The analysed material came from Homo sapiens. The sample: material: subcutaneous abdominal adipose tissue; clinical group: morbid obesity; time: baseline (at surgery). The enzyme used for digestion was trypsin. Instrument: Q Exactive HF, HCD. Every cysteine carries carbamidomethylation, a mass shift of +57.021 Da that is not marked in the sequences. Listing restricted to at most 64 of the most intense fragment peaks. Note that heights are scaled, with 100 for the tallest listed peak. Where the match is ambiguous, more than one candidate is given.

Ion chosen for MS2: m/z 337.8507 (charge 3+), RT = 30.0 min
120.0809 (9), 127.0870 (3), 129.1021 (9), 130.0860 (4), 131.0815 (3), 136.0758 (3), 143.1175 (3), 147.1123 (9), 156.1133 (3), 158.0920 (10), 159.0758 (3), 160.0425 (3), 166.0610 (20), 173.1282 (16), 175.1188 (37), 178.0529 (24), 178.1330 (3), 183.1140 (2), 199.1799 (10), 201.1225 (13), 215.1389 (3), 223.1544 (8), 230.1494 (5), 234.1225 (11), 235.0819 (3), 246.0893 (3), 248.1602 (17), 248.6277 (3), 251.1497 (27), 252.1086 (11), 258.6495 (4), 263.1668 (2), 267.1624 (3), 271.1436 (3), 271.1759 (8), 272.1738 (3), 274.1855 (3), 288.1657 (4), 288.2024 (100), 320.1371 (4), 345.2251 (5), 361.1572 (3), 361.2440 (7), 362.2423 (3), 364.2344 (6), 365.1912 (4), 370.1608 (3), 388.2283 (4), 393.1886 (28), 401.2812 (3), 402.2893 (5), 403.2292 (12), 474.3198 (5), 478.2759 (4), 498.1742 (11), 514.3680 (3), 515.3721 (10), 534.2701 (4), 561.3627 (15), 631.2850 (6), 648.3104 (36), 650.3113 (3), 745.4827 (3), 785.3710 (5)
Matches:
1. LIHNMDLR - secure, 99%
Mods: none
Chemical formula: C43H74N14O12S
Mass error: -2.8 ppm
Backbone bonds with an ion: 6 of 7
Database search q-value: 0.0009
Taxon: Homo sapiens
Precursor neutral mass: 1010.530 Da
Residues whose order the peaks leave open: none
Peak identities:
y1 +R	175.1188
y2 +L	288.2024
y3 +D	403.2292
y4 +M	534.2701
y5 +N	648.3104
y6 +H	785.3710
y6^2+	393.1886
b3 +LIH	364.2344
b4 +N	478.2759
y1-NH3	158.0920
y2-NH3	271.1759
y5-NH3	631.2850
a2	199.1799
internal IH-CO	223.1544
internal NM	246.0893
internal IH	251.1497
internal HN	252.1086
internal IHN	365.1912
internal HNMD	498.1742